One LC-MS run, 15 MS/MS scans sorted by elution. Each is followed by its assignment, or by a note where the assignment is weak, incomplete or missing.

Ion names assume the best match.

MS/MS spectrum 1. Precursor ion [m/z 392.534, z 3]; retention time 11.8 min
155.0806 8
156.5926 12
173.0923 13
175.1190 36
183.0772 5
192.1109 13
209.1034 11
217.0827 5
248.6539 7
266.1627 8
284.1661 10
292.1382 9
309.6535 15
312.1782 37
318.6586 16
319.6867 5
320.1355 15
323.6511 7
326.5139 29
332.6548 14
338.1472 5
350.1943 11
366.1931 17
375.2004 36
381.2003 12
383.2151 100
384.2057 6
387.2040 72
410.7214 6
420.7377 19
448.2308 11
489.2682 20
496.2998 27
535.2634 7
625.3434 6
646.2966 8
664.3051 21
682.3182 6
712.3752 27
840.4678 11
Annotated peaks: nothing assigned
Top candidate: unassigned

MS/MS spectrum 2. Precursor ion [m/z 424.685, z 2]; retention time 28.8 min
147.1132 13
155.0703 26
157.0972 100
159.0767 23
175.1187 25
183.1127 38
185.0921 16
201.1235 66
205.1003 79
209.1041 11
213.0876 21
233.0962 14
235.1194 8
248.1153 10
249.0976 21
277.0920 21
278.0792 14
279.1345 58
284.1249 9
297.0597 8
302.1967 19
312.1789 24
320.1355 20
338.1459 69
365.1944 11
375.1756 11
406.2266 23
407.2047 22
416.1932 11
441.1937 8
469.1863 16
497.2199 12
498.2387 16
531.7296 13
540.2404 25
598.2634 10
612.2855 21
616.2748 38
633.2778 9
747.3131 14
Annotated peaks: 279.13 y2 | 416.19 y3 | 616.27 y5 | 747.31 y6 | 233.10 b2 | 598.26 y5-H2O | 205.10 a2 | 320.14 internal EAH-H2O | 338.15 internal EAH | 469.19 internal MEAH
Top candidate: TMEAHPY
Estimated probability: 95%
PTMs: none
Formula: C37H53N9O12S

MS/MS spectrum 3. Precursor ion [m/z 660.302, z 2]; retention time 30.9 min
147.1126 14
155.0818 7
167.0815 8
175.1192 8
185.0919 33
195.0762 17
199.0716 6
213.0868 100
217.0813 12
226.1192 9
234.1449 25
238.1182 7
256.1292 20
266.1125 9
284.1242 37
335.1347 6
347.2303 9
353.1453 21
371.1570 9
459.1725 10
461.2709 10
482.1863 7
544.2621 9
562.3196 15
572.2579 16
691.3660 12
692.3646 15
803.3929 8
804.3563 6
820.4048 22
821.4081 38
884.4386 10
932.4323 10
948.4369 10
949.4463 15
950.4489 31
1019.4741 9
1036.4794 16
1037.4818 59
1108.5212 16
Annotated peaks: 147.11 y1 | 234.14 y2 | 347.23 y3 | 461.27 y4 | 562.32 y5 | 691.37 y6 | 820.40 y7 | 949.45 y8 | 1036.48 y9 | 213.09 b2 | 284.12 b3 | 371.16 b4 | 195.08 b2-H2O | 266.11 b3-H2O | 353.15 b4-H2O | 482.19 b5-H2O | 185.09 a2 | 256.13 a3 | 199.07 internal SE-H2O | 217.08 internal SE
Top candidate: [Delta:H(2)C(2)]-EGASEEETNLSK
Estimated probability: 85%
PTMs: an acetaldehyde adduct on the N-terminus

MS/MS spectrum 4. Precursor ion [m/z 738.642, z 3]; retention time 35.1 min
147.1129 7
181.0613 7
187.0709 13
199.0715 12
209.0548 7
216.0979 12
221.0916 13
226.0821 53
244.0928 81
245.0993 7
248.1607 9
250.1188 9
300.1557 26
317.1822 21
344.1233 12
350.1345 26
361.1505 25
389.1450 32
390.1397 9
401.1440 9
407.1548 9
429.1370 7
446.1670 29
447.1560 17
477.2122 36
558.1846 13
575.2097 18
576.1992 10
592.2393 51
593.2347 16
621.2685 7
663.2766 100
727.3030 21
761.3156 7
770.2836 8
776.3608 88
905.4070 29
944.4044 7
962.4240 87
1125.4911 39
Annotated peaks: 621.27 y10++ | 727.30 y12++ | 905.41 y15++ | 761.32 b6
Top candidate: DEC[Carbamidomethyl]KEVPDAC[Carbamidomethyl]FNHNGEHR
Estimated probability: 60%

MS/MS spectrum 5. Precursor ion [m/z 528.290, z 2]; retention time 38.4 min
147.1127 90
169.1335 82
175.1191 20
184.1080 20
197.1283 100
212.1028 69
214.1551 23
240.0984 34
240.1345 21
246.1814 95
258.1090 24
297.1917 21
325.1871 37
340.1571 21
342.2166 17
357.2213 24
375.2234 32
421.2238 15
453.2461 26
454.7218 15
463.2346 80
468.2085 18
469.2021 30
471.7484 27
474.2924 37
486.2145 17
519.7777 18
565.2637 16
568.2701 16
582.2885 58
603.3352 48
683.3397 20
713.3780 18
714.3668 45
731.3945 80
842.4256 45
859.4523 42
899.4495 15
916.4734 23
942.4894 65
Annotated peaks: 147.11 y1 | 246.18 y2 | 375.22 y3 | 474.29 y4 | 603.34 y5 | 731.39 y6 | 859.45 y7 | 916.47 y8 | 197.13 b2 | 325.19 b3 | 453.25 b4 | 582.29 b5 | 713.38 y6-H2O | 714.37 y6-NH3 | 842.43 y7-NH3 | 421.22 y7-H2O++ | 899.45 y8-NH3 | 565.26 b5-NH3 | 169.13 a2 | 297.19 a3 | 519.78 parent-NH3++ | 240.10 internal QE-H2O | 258.11 internal QE
Top candidate: [Delta:H(2)C(2)]-IGQQEVEVK
Estimated probability: 90%
PTMs: an acetaldehyde adduct on the N-terminus

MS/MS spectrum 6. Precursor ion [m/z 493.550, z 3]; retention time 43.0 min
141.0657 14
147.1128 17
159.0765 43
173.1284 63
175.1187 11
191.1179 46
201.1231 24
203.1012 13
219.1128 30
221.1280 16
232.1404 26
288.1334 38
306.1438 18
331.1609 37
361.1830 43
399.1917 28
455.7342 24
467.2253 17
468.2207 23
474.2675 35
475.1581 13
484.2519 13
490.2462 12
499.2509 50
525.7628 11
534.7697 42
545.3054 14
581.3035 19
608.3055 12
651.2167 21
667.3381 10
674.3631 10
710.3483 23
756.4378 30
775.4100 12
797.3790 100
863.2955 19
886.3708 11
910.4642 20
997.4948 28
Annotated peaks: 175.12 y1 | 232.14 y2 | 361.18 y3 | 474.27 y4 | 545.31 y5 | 651.22 b6 | 863.30 b8
Top candidate: LGEDPDPDAAIEGR + an aluminium ion in place of three protons (+23.958 Da) (site open)
Estimated probability: 90%

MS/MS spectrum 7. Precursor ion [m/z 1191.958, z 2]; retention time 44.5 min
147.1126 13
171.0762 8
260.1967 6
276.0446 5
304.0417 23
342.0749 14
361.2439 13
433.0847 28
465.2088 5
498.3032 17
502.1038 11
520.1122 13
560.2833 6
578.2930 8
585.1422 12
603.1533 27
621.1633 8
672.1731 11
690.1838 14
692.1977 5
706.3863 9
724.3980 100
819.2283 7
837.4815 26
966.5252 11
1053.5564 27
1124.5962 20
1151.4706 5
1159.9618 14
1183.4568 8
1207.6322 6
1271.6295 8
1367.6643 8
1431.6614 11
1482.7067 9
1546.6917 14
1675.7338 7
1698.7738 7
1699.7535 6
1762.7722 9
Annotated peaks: 147.11 y1 | 260.20 y2 | 361.24 y3 | 498.30 y4 | 724.40 y6 | 837.48 y7 | 966.53 y8 | 1053.56 y9 | 1124.60 y10 | 1271.63 y11 | 1431.66 y12 | 1546.69 y13 | 1675.73 y14 | 1762.77 y15 | 304.04 b2 | 433.08 b3 | 520.11 b4 | 621.16 b5 | 706.39 y6-H2O | 1207.63 y11-CH4SO | 1367.66 y12-CH4SO | 1698.77 y15-CH4SO | 502.10 b4-H2O | 603.15 b5-H2O | 690.18 b6-H2O | 819.23 b7-H2O | 276.04 a2 | 1159.96 parent-CH4SO++ | 1183.46 parent-NH3++ | 465.21 internal PEHT | 578.29 internal PEHTI
Top candidate: C[Pyro-carbamidomethyl]C[Carbamidomethyl]ESTSEDC[Carbamidomethyl]M[Oxidation]ASELPEHTIK
Estimated probability: 90%
PTMs: cyclised carbamidomethylation on C1, carbamidomethylation on C2, carbamidomethylation on C9 and oxidation on M10

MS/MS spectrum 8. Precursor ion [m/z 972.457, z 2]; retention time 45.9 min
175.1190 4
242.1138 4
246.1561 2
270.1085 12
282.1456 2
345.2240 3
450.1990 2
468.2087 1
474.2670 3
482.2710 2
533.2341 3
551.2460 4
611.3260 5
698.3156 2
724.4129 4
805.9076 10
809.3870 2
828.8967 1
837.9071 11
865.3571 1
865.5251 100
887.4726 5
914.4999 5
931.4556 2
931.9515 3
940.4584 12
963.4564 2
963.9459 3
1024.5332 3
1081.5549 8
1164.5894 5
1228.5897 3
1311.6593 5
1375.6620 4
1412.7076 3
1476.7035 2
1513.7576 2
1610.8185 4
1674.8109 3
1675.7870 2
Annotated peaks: 175.12 y1 | 246.16 y2 | 345.22 y3 | 474.27 y4 | 611.33 y5 | 724.41 y6 | 887.47 y7 | 1024.53 y8 | 1081.55 y9 | 1228.59 y10 | 1375.66 y11 | 1476.70 y12 | 1674.81 y14 | 837.91 y14++ | 270.11 b2 | 468.21 b4 | 1164.59 y10-CH4SO | 1311.66 y11-CH4SO | 1412.71 y12-CH4SO | 1513.76 y13-CH4SO | 1610.82 y14-CH4SO | 805.91 y14-CH4SO++ | 828.90 y14-H2O++ | 450.20 b4-H2O | 551.25 b5-H2O | 698.32 b6-H2O | 242.11 a2 | 940.46 parent-CH4SO++ | 963.46 parent-H2O++ | 963.95 parent-NH3++
Top candidate: [Delta:H(2)C(2)]-ENPTTFM[Oxidation]GHYLHEVAR
Estimated probability: 85%
PTMs: an acetaldehyde adduct on the N-terminus and oxidation on M7

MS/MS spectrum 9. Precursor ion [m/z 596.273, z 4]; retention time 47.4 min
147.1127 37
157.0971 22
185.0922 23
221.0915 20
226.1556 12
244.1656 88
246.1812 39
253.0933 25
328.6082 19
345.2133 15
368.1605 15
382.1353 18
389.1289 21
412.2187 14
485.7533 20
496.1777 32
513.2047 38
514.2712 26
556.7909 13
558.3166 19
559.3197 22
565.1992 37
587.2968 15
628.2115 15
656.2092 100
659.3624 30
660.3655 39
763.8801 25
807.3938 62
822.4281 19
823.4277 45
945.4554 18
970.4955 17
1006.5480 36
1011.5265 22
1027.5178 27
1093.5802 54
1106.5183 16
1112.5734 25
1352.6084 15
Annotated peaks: 147.11 y1 | 244.17 y2 | 345.21 y3 | 1011.53 y9 | 1112.57 y10 | 556.79 y10++ | 763.88 y14++ | 807.39 y15++ | 253.09 b2 | 382.14 b3 | 496.18 b4 | 656.21 b5 | 328.61 b5++ | 226.16 y2-H2O | 628.21 a5 | 389.13 internal SGED
Top candidate: DHENC[Carbamidomethyl]ISGEDITHN[Ammonia-loss]GIVYTPK
Estimated probability: 65%

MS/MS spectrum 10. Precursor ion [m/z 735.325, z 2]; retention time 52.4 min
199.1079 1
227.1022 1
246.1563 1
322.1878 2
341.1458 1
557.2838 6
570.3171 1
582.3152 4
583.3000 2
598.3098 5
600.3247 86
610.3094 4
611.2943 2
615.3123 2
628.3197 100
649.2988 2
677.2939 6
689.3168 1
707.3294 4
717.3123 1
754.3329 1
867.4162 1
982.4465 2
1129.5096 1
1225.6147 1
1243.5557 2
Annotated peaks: 322.19 y2 | 754.33 y6 | 867.42 y7 | 982.45 y8 | 1129.51 y9 | 1243.56 y10 | 227.10 b2 | 341.15 b3 | 649.30 y5-H2O | 199.11 a2
Top candidate: PENFDISETDFR
Estimated probability: 90%
PTMs: none
Formula: C64H92N16O24

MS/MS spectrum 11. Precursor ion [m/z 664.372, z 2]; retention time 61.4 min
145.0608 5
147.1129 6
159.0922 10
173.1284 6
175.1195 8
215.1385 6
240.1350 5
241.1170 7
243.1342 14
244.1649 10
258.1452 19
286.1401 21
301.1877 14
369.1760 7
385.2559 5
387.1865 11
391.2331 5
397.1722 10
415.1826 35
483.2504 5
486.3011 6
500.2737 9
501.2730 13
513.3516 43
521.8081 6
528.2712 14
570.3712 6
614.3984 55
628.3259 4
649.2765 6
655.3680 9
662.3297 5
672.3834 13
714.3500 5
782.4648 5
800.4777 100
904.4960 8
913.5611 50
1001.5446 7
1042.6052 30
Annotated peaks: 147.11 y1 | 513.35 y4 | 614.40 y5 | 800.48 y6 | 913.56 y7 | 1042.61 y8 | 521.81 y8++ | 286.14 b3 | 415.18 b4 | 528.27 b5 | 714.35 b6 | 782.46 y6-H2O | 397.17 b4-H2O | 145.06 a2 | 258.15 a3 | 387.19 a4 | 500.27 a5 | 655.37 parent-H2O++ | 215.14 internal LE-CO | 243.13 internal LE | 159.09 imm(W)
Top candidate: N[Deamidated]GLELWTPLRK
Estimated probability: 98%
PTMs: deamidation on N1
Formula: C61H98N16O17

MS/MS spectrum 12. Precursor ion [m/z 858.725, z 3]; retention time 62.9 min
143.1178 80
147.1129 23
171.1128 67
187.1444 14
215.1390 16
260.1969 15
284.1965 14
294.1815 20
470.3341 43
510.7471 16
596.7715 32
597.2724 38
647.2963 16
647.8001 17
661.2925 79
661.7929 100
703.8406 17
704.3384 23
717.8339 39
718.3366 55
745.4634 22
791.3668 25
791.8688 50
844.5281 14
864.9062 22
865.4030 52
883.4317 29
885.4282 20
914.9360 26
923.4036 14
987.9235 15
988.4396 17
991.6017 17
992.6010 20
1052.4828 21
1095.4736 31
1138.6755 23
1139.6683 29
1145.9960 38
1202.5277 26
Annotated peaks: 147.11 y1 | 294.18 y2 | 885.43 y7 | 923.40 y16++ | 987.92 y17++ | 1095.47 y19++ | 1146.00 y20++ | 1202.53 y21++ | 171.11 b2 | 284.20 b3 | 143.12 a2
Top candidate: AVLTSQETLFGGSDC[Carbamidomethyl]TGNFC[Carbamidomethyl]LFK with a sodium ion in place of a proton (+21.982 Da); the site is not settled
Estimated probability: 40%

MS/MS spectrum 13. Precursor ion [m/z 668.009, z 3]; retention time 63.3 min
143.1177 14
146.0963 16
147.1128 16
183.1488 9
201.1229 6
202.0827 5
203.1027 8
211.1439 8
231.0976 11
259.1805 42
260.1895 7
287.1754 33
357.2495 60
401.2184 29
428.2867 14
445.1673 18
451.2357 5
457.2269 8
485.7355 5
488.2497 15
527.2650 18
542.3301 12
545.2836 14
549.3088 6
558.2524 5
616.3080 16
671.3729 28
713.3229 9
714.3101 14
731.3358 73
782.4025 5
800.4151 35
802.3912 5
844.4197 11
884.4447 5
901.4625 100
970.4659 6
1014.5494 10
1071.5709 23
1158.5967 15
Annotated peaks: 147.11 y1 | 357.25 y3 | 428.29 y4 | 542.33 y5 | 671.37 y6 | 800.42 y7 | 901.46 y8 | 451.24 y8++ | 1014.55 y9 | 1071.57 y10 | 1158.60 y11 | 287.18 b2 | 401.22 b3 | 488.25 b4 | 616.31 b6 | 731.34 b7 | 844.42 b8 | 782.40 y7-H2O | 527.27 b5-H2O | 713.32 b7-H2O | 714.31 b7-NH3 | 970.47 b10-H2O | 259.18 a2 | 183.15 internal PL-CO | 201.12 internal LS | 202.08 internal NS | 203.10 internal TE-CO | 211.14 internal PL | 231.10 internal TE
Top candidate: [Delta:H(2)C(2)]-IFNSGADLSGITEENAPLK
Estimated probability: 90%
PTMs: an acetaldehyde adduct on the N-terminus

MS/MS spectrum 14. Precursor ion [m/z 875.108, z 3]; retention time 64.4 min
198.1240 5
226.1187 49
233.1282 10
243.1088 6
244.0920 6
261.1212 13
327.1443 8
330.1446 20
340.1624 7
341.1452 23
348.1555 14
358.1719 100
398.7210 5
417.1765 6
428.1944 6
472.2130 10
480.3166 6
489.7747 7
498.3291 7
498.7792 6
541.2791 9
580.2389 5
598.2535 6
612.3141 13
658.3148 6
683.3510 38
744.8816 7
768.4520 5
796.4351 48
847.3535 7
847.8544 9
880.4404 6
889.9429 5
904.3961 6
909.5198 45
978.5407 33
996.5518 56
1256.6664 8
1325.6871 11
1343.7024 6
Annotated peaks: 261.12 y2 | 358.17 y3 | 472.21 y4 | 658.31 y6 | 327.14 b2 | 428.19 b3 | 541.28 b4 | 612.31 b5 | 683.35 b6 | 796.44 b7 | 398.72 b7++ | 909.52 b8 | 996.55 b9 | 498.78 b9++ | 1256.67 b11 | 1343.70 b12 | 243.11 y2-H2O | 244.09 y2-NH3 | 340.16 y3-H2O | 341.15 y3-NH3 | 978.54 b9-H2O | 489.77 b9-H2O++ | 1325.69 b12-H2O | 744.88 b13-H2O++ | 198.12 internal PQ-CO | 226.12 internal PQ | 330.14 internal SPY-H2O | 348.16 internal SPY | 598.25 internal PYSYS
Top candidate: [Delta:H(2)C(2)]-HYTIAALLSPYSYSTTAVVSNPQN
Estimated probability: 85%
PTMs: an acetaldehyde adduct on the N-terminus

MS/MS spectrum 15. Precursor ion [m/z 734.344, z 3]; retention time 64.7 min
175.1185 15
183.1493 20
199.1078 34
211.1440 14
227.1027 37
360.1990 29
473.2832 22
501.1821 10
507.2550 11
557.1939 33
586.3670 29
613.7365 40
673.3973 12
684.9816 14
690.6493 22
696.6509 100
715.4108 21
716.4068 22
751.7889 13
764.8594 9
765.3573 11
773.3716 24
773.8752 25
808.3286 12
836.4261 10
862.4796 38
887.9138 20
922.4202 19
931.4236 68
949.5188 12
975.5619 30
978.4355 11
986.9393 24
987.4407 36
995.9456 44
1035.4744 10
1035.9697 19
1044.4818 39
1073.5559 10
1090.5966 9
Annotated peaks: 175.12 y1 | 360.20 y4 | 473.28 y5 | 586.37 y6 | 715.41 y7 | 862.48 y8 | 975.56 y9 | 1090.60 y10 | 887.91 y17++ | 931.42 y18++ | 995.95 y19++ | 696.65 y20+++ | 211.14 b2 | 1073.56 y10-NH3 | 922.42 y18-H2O++ | 986.94 y19-H2O++ | 987.44 y19-NH3++ | 1035.47 y20-H2O++ | 183.15 a2 | 199.11 internal PE-CO | 227.10 internal PE | 1035.97 y20-H2O++ M+1
Top candidate: IPESGGDNGVFDIFELIGGAR, carrying a calcium ion in place of two protons (+37.947 Da) at an undetermined site
Estimated probability: 90%

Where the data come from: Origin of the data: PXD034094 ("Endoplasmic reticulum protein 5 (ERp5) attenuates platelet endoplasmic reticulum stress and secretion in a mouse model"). Species of origin: Mus musculus. Experimental condition: genotype: wild type; material: platelet releasate; treatment: thrombin 0.5 U/ml; time: 5 min; sex: male. Proteins were subjected to digestion with trypsin. Spectra were recorded on Q Exactive HF using HCD fragmentation.